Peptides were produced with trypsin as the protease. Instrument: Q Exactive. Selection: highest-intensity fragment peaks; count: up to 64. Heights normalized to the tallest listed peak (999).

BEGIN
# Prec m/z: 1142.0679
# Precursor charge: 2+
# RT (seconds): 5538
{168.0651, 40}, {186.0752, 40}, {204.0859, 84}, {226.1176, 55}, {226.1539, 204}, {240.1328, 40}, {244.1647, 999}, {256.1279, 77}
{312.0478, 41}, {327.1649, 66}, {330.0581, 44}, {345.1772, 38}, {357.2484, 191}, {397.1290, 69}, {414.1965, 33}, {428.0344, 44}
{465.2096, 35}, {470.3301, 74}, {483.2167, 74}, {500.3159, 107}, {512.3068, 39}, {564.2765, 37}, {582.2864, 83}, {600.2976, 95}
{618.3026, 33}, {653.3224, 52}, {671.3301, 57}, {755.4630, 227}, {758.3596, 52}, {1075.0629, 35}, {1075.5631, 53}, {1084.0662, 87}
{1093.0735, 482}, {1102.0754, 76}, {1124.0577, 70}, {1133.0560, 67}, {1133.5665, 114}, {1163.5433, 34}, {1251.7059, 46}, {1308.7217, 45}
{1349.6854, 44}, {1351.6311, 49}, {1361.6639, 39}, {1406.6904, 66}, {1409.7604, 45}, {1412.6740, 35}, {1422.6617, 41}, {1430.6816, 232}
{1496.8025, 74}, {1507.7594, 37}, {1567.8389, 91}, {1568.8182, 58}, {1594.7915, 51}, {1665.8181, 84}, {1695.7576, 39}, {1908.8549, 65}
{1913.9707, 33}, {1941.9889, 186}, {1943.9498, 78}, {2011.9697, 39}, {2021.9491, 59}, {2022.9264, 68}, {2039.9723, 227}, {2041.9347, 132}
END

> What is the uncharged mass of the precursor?
The expression (m/z − 1.00728) × 2 evaluates to 2282.121 Da.

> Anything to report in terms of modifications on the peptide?
Yes. Modification list: phosphorylation on S16.

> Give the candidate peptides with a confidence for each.
ATTASSVASTGPSSRS(ph)PSTLLPK (0.95)

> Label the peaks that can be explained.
{"244.1647": "y2", "357.2484": "y3", "470.3301": "y4", "755.4630": "y7", "1349.6854": "y12", "1406.6904": "y13", "1507.7594": "y14", "1594.7915": "y15", "1665.8181": "y16", "345.1772": "b4", "618.3026": "b7", "1361.6639": "b15", "2039.9723": "b21", "226.1539": "y2-H2O", "1251.7059": "y12-H3PO4", "1308.7217": "y13-H3PO4", "1409.7604": "y14-H3PO4", "1496.8025": "y15-H3PO4", "1567.8389": "y16-H3PO4", "256.1279": "b3-H2O", "327.1649": "b4-H2O", "414.1965": "b5-H2O", "600.2976": "b7-H2O", "671.3301": "b8-H2O", "758.3596": "b9-H2O", "1430.6816": "b16-H3PO4", "1908.8549": "b20-H2O", "1941.9889": "b21-H3PO4", "2021.9491": "b21-H2O", "2022.9264": "b21-NH3", "2011.9697": "a21", "1093.0735": "prec-H3PO4^2+", "1133.0560": "prec-H2O^2+", "1133.5665": "prec-NH3^2+", "512.3068": "PSTLL internal"}

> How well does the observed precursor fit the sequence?
The calculated value is m/z 1142.0650, and the resulting error is +2.5 ppm.